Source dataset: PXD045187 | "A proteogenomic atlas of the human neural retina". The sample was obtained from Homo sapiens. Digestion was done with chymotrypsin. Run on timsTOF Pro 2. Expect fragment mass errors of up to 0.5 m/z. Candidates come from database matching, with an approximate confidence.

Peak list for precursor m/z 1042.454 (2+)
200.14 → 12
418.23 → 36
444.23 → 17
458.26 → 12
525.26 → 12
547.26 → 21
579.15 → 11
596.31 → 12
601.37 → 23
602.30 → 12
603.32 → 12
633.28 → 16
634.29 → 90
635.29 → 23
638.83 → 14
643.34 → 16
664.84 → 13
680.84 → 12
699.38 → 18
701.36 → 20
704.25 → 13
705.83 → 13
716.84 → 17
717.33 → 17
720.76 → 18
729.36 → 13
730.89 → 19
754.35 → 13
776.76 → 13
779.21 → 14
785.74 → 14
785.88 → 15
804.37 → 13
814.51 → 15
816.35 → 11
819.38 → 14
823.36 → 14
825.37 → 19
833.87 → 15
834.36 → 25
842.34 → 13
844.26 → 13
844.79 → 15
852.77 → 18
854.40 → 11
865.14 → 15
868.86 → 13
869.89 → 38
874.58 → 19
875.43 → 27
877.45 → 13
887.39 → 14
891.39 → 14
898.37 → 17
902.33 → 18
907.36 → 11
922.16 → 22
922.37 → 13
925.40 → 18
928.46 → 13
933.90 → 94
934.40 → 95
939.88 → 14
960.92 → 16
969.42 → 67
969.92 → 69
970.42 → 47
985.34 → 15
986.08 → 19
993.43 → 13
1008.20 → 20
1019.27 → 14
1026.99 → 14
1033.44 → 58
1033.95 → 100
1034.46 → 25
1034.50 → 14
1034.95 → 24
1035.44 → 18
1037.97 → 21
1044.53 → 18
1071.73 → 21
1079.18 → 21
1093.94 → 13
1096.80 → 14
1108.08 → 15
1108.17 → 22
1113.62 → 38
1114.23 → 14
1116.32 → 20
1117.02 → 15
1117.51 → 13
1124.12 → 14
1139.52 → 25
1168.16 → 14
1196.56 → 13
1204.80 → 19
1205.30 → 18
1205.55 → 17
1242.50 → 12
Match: QTHPELDTDGDGALSEAEAQ
Confidence: possible, 45%
Matched peaks: 418.23 y4; 547.26 y5; 634.29 y6; 875.43 y9; 922.37 b8; 934.40 b18 2+; 200.14 y2-H2O; 729.36 y7-H2O; 804.37 b7-NH3; 969.42 b19 2+ or y19-H2O 2+; 1033.95 precursor-H2O 2+; 635.29 y6 isotope